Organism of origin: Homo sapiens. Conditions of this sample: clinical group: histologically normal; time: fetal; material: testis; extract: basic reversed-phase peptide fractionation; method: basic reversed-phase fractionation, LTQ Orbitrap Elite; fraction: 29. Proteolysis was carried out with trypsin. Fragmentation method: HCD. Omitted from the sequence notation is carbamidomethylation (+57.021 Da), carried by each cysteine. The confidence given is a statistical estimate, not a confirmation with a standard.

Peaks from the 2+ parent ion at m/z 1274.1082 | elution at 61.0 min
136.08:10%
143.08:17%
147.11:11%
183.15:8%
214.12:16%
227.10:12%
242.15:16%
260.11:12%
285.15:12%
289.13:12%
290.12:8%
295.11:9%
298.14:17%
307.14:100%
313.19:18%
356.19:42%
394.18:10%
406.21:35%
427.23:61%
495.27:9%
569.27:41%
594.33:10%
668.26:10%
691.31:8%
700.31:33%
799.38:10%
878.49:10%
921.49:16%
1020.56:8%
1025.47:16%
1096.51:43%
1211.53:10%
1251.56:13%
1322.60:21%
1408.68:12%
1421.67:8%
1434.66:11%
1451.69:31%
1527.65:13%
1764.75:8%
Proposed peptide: [Carbamyl]-VVNAPIFHVNSDDPEAVMYVCK 0.99
Mods: carbamylation on the N-terminus | Chemical formula: C112H171N29O35S2 | Theoretical neutral mass: 2546.1934 Da | Error: +3.3 ppm | From protein: 2-oxoglutarate dehydrogenase complex component E1 (OGDH, Q02218) | Location: 467-488 | Observed mass: 2546.202 Da | Stretches of unproven order: P5-H8, N10-D12, P14-A16
Fragment assignments: 136.08 immonium Y, 143.08 b1, 147.11 y1, 214.12 int. VN, 227.10 int. PE, 242.15 b2, 260.11 int. VC, 285.15 int. VNA, 289.13 y2-H2O, 290.12 y2-NH3, 295.11 int. MY, 298.14 int. PEA, 307.14 y2, 356.19 b3, 394.18 int. VMY, 406.21 y3, 427.23 b4, 495.27 int. PIFH, 569.27 y4, 594.33 int. PIFHV, 691.31 int. PEAVMY, 700.31 y5, 799.38 y6, 921.49 b8, 1020.56 b9, 1096.51 y9, 1211.53 y10, 1434.66 b13-NH3, 1451.69 b13, 1527.65 y13